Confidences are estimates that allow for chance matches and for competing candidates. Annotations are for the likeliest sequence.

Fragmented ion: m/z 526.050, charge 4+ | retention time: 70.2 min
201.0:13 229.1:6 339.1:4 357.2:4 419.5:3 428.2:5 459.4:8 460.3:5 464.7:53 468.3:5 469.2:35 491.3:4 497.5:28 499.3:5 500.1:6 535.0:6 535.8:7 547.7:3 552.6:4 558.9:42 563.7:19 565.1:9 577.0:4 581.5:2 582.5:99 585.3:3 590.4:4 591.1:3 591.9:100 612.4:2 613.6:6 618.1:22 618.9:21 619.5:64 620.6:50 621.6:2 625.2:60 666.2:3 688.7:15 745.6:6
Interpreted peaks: 688.7 y13^2+, 459.4 y13^3+, 745.6 y14^2+, 558.9 y16^3+, 582.5 y17^3+, 625.2 y18^3+, 229.1 b2, 357.2 b3, 428.2 b4, 499.3 b5, 612.4 b6, 339.1 b3-H2O, 201.0 a2, 497.5 b10^2+ or y14^3+
Putative peptide: DIQAAINPVAGKTVTPKQLH (confidence 90%)
Theoretical neutral mass: 2100.1691 Da
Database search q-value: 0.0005
Neutral mass: 2100.171 Da

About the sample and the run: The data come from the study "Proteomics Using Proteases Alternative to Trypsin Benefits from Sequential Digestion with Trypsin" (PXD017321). Taxon: Schizosaccharomyces pombe OY26. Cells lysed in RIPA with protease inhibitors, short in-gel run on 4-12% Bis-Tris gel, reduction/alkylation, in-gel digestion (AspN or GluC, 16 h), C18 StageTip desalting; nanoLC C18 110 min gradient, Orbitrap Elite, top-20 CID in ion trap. Experimental condition: strain: oy26; material: whole cell lysate; extract: in-gel digest with AspN. The proteins had been digested by Asp-N. Spectra were recorded on LTQ Orbitrap Elite using CID fragmentation. Low-resolution MS/MS; allow 0.5 m/z on fragment masses.